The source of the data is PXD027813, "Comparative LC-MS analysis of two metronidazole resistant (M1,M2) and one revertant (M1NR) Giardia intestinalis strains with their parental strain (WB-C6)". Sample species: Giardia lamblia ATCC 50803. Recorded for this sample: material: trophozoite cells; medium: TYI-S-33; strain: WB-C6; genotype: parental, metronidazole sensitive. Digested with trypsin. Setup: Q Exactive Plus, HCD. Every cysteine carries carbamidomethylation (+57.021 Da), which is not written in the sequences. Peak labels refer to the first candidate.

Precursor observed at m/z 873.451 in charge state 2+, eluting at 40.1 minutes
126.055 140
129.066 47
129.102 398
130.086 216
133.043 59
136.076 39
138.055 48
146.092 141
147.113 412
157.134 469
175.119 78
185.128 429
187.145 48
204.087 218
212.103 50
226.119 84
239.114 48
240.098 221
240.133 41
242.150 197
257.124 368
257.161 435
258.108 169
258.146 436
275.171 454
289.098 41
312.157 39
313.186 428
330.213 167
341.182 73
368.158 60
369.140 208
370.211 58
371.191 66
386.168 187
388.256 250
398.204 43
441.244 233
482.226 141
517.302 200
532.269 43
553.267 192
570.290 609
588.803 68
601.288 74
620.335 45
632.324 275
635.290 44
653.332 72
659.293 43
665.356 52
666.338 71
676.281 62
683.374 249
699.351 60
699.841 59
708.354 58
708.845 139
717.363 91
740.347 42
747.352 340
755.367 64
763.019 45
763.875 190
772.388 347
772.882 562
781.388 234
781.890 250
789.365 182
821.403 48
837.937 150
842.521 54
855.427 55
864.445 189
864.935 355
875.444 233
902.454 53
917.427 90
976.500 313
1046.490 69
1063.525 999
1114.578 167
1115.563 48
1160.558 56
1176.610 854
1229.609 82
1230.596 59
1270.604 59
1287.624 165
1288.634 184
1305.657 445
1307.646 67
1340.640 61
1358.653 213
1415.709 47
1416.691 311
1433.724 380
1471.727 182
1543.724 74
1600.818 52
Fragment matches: y9 1063.53, y10 1176.61, b5 570.29, y13-NH3^2+ 772.88, a2 157.13, y2 275.17, y11 1305.66, y2-NH3 258.15, y2-H2O 257.16, b2 185.13, b3 313.19, y1 147.11, y1-H2O 129.10, y12 1433.72, internal-QQ 257.12, parent-NH3^2+ 864.94, y13-H2O^2+ 772.39, y6 747.35, y8 976.50, y12-NH3 1416.69, y5 632.32, y13^2+ 13C 781.89, y3 388.26, b6 683.37, y13^2+ 781.39, b4 441.24, y7 875.44, internal-QE-H2O 240.10, y1-NH3 130.09, b12 1358.65, y4 517.30, internal-LQ 242.15, b5-NH3 553.27, parent-H2O^2+ 864.45, internal-QQE 386.17, y11-NH3 1288.63, b13 1471.73, internal-QE 258.11, b10 1114.58, y11-H2O 1287.62, y14^2+ 837.94, y12-NH3^2+ 708.85, y12^2+ 717.36, b11 1229.61, y11^2+ 653.33, b6-NH3 666.34, y9-NH3 1046.49, y10^2+ 588.80, internal-QEI 371.19, b12-H2O 1340.64, internal-QQE-H2O 368.16, y12-H2O^2+ 708.35, internal-LQQ 370.21, b6-H2O 665.36, y12-H2O 1415.71, y9^2+ 532.27
Peptide matches:
  ALQQEISTKDDEIQK [99%]
PTMs: none
Protein match: Coiled-coil protein (GL50803_00113677, A0A644F1V6)
Stretches of unproven order: none